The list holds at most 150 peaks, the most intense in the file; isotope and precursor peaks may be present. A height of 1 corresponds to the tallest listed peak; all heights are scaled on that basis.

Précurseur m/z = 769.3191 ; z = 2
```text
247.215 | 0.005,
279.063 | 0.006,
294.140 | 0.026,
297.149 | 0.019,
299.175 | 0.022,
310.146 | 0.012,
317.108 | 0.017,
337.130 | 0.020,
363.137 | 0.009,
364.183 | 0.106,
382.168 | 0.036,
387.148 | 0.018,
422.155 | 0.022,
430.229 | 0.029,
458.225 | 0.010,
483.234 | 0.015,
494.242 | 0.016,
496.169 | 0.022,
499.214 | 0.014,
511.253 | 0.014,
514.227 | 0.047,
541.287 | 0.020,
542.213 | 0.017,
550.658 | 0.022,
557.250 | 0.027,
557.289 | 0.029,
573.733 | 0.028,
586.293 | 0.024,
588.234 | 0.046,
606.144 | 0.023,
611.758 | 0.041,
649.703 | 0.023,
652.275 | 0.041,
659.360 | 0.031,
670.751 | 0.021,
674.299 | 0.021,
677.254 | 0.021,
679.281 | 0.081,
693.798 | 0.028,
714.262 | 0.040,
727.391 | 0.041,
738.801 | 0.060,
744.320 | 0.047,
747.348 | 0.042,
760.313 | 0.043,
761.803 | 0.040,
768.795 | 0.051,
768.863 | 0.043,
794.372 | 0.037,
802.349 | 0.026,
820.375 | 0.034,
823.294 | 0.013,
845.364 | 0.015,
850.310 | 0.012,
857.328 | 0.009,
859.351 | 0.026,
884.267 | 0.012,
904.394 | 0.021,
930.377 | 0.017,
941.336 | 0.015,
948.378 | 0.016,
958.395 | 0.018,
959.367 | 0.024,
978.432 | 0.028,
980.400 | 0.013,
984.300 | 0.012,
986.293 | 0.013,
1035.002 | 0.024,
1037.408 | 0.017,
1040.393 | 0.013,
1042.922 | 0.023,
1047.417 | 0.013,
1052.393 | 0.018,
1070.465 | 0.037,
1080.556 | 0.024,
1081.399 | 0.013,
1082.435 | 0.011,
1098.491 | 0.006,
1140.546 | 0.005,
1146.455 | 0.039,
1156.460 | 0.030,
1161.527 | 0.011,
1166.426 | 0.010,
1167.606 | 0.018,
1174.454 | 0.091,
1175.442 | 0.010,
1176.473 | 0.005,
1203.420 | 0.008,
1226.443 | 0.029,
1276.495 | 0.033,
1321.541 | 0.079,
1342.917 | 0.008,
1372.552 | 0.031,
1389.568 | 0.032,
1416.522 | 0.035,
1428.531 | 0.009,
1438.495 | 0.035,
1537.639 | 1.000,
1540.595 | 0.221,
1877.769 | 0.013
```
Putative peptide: TDTSHHDQDHPTF, probability 0.99
Modified residues: none
Elemental formula: C64H88N20O25
Explained intensity: 17%
Protein: Alpha-1-antitrypsin (SERPINA1, P01009)
Measured neutral mass: 1536.624 Da
Termini: one end was not made by the enzyme
Stretches of unproven order: T1-D2, T3-H5, Q8-D9, P11-T12
Peak annotations:
mz,ion
364.183,y3
744.320,y6
859.351,y7
1321.541,y11
542.213,b5
679.281,b6
1037.408,b9
1174.454,b10
1372.552,b12
483.234,y4-H2O
652.275,y11-H2O^2+
387.148,b4-H2O
1156.460,b10-H2O
760.313,precursor-H2O^2+

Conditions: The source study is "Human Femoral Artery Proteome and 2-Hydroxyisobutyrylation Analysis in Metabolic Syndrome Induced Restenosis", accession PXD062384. The sample was prepared from Homo sapiens. The protease here was trypsin. These spectra were measured on timsTOF Pro. Fragment m/z values are singly charged equivalents where a charge could be assigned, and as recorded otherwise.